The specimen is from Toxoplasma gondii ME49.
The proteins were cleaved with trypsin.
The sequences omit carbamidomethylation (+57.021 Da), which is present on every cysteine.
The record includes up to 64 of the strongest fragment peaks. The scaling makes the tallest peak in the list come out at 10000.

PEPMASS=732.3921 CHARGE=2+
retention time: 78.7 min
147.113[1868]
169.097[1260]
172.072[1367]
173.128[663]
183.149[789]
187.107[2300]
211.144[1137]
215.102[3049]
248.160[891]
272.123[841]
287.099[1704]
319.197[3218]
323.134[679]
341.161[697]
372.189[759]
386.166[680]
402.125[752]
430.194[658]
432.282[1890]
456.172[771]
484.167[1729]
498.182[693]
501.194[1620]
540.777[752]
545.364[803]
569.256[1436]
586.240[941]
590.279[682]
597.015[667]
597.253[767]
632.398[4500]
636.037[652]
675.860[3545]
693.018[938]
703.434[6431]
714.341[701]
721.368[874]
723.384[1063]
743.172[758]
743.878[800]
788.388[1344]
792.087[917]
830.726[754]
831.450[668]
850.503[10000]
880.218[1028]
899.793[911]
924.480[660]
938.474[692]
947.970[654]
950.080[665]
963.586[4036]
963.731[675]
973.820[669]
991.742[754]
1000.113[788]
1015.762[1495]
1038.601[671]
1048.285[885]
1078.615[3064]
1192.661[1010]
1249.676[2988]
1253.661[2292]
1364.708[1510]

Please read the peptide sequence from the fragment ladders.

The 2+ precursor ion, m/z 732.3921, has neutral mass 1462.770 Da.

We read the y series from the C-terminus, starting from water plus a proton (19.018):
y1 147.113: +128.095 = K
y2 248.160: +101.047 = T
y3 319.197: +71.037 = A
y4 432.282: +113.085 = L/I
y5 545.364: +113.082 = L/I
y6 632.398: +87.034 = S
y7 703.434: +71.036 = A
y8 850.503: +147.069 = F
y9 963.586: +113.083 = L/I
y10 1078.615: +115.029 = D
y11 1192.661: +114.046 = N
y12 1249.676: +57.015 = G
y13 1364.708: +115.032 = D
From the final y ion to the whole peptide (MH+): 99.07 = V

b series read N-terminus first; origin at a proton (1.007):
b2 215.102: +214.095 = possibly D + V
b3 272.123: +57.021 = G
b4 386.166: +114.043 = N
b5 501.194: +115.028 = D

Answer: the peptide is VDGNDLFASLLATK, with calculated mass 1462.767 Da. Note that the steps do not separate L from I.

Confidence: 99%
Peak assignments: 147.113 [y1] | 248.160 [y2] | 319.197 [y3] | 432.282 [y4] | 545.364 [y5] | 632.398 [y6] | 703.434 [y7] | 850.503 [y8] | 963.586 [y9] | 1078.615 [y10] | 1192.661 [y11] | 1249.676 [y12] | 1364.708 [y13] | 215.102 [b2] | 272.123 [b3] | 386.166 [b4] | 501.194 [b5] | 484.167 [b5-17] | 597.253 [b6-17] | 187.107 [a2] | 723.384 [parent-18^2] | 172.072 [internal GN] | 287.099 [internal DGN] | 402.125 [internal DGND]